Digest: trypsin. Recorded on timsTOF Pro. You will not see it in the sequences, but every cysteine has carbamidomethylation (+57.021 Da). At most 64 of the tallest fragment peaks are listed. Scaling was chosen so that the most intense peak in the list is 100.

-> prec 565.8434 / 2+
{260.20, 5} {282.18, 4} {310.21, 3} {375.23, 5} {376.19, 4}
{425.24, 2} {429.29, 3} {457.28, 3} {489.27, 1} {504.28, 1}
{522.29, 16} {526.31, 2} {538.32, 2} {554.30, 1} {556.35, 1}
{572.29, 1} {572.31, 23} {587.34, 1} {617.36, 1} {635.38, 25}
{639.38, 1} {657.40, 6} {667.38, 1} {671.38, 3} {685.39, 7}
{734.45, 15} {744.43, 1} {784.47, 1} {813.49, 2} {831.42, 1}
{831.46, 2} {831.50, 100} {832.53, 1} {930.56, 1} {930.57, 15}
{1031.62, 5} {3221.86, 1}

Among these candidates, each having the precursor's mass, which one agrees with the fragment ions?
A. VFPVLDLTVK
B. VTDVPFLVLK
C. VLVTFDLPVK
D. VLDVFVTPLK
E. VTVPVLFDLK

Best fit: E

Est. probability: 99%
Peak labels: y2 (260.20) | b3-18 (282.18) | internal PVL (310.21) | y3 (375.23) | internal LFD (376.19) | internal PVLF (457.28) | internal LFDL (489.27) | y4-18 (504.28) | y4 (522.29) | internal PVLFD (572.31) | y5-18 (617.36) | y5 (635.38) | internal PVLFDL (685.39) | y6 (734.45) | y7-18 (813.49) | y7 (831.50) | y8 (930.57) | y9 (1031.62)